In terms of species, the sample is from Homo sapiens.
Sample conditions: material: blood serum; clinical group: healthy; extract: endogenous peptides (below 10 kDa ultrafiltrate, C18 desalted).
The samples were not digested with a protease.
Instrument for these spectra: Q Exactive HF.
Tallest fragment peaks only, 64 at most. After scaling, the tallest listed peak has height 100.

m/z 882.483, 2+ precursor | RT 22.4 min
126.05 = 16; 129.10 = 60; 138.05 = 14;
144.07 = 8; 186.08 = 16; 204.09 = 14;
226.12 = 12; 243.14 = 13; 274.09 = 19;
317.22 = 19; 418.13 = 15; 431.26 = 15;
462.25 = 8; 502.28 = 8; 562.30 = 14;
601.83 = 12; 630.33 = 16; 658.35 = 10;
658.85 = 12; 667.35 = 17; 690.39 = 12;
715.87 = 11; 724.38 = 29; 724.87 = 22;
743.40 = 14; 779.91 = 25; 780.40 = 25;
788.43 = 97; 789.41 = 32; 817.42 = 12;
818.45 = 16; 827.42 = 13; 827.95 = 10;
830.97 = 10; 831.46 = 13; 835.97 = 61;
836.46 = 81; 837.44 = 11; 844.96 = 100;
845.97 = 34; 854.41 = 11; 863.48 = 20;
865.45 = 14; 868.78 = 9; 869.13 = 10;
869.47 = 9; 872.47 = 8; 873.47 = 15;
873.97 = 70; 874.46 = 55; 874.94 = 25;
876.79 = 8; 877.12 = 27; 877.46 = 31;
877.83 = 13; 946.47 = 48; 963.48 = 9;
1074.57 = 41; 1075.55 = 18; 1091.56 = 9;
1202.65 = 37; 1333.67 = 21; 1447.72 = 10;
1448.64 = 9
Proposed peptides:
- AFSRQNIEKKMNKLG, high, 99%
Modified residues: none
Calculated monoisotopic mass: 1762.9512 Da
Bond coverage: 9 of 14
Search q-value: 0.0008
Protein's organism: Homo sapiens
Precursor neutral mass: 1762.951 Da
Residues the ladder does not order: A1-R4, Q5-I7
Fragment assignments:
mz,ion
317.22,y(3)
431.26,y(4)
562.30,y(5)
690.39,y(6)
462.25,b(4)
817.42,b(7)
946.47,b(8)
1074.57,b(9)
1202.65,b(10)
601.83,b(10)++
667.35,b(11)++
1447.72,b(12)
724.38,b(12)++
788.43,b(13)++
844.96,b(14)++
658.35,b(11)-H2O++
658.85,b(11)-NH3++
715.87,b(12)-NH3++
779.91,b(13)-NH3++
835.97,b(14)-H2O++
836.46,b(14)-NH3++
873.47,parent-H2O++
873.97,parent-NH3++
243.14,int NK
502.28,int KKMN